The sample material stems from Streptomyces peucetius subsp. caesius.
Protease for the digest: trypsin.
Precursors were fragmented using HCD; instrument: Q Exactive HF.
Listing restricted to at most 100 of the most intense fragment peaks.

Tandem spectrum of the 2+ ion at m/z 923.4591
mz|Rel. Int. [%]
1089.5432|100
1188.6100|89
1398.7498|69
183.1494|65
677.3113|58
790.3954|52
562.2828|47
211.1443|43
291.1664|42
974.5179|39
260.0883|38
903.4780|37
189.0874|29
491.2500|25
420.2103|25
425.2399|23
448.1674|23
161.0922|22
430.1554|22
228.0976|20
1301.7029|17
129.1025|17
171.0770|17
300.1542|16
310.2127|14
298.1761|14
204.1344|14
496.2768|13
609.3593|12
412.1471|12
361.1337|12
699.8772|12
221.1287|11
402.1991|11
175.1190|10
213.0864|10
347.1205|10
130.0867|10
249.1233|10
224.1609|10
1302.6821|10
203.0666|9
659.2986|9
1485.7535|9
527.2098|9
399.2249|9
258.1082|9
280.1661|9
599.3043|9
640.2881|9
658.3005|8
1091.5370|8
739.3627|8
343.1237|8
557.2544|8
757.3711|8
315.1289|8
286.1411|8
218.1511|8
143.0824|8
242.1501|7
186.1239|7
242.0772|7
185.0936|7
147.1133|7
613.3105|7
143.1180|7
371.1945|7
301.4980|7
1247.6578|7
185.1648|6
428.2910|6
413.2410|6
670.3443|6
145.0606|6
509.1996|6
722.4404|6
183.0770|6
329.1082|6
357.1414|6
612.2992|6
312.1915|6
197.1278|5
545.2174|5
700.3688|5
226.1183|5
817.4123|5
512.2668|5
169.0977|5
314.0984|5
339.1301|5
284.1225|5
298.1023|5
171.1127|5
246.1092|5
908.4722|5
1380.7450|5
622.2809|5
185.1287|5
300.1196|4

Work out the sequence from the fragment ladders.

The precursor ion at m/z 923.4591 carries charge 2+, so its neutral mass is 1844.904 Da.

With water plus a proton (19.018) as the starting point, the y ladder from the C-terminus reads:
y1 147.1133: +128.0955 = K
y2 204.1344: +57.0211 = G
y3 291.1664: +87.0320 = S
y4 420.2103: +129.0439 = E
y5 491.2500: +71.0397 = A
y6 562.2828: +71.0328 = A
y7 677.3113: +115.0285 = D
y8 790.3954: +113.0841 = L/I
y9 903.4780: +113.0826 = L/I
y10 974.5179: +71.0399 = A
y11 1089.5432: +115.0253 = D
y12 1188.6100: +99.0668 = V
y13 1301.7029: +113.0929 = L/I
y14 1398.7498: +97.0469 = P
MH+ minus the last y ion: 447.16 = residues left unassigned

Stepping through the b ions from the N-terminus, beginning from a proton (1.007):
b2 189.0874: +188.0801 = maybe G + M, or S + T; order not shown
b3 246.1092: +57.0218 = G
b4 361.1337: +115.0245 = D
b5 448.1674: +87.0337 = S
b6 545.2174: +97.0500 = P
b7 658.3005: +113.0831 = L/I
b8 757.3711: +99.0706 = V

So far the sequence reads [188.0801 Da]GDSPLVDALLDAAESGK, with masses in place of the unread parts. Mass does not tell L from I, so L stands for either.

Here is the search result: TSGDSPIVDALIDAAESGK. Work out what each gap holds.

188.0801: TS, 188.080 by calculation
The peptide's calculated mass is 1844.900 Da.

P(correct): 0.99
Annotated peaks: y1-18 129.1025, y1-17 130.0867, AA internal 143.0824, SG internal 145.0606, y1 147.1133, a2 161.0922, b2-18 171.0770, PI-28 internal 183.1494, SP internal 185.0936, AL internal 185.1287, y2-18 186.1239, b2 189.0874, DS internal 203.0666, y2 204.1344, PI internal 211.1443, b3-18 228.0976, SGD-18 internal 242.0772, b3 246.1092, DAA internal 258.1082, SGD internal 260.0883, SPI-18 internal 280.1661, VDA internal 286.1411, y3 291.1664, SPI internal 298.1761, DSP internal 300.1196, DAL internal 300.1542, PIV internal 310.2127, b4-18 343.1237, SGDS internal 347.1205, GDSP internal 357.1414, b4 361.1337, IDAA internal 371.1945, IVDA internal 399.2249, y4-18 402.1991, DALI internal 413.2410, y4 420.2103, PIVD internal 425.2399, b5-18 430.1554, b5 448.1674, y5 491.2500, PIVDA internal 496.2768, b6-18 527.2098, b6 545.2174, y6 562.2828, PIVDAL internal 609.3593, b7-18 640.2881, b7 658.3005, y7-18 659.2986, y7 677.3113, y14^2 699.8772, b8-18 739.3627, b8 757.3711, y8 790.3954, y9 903.4780, y10 974.5179, y11 1089.5432, y12 1188.6100, y13 1301.7029, y14-18 1380.7450, y14 1398.7498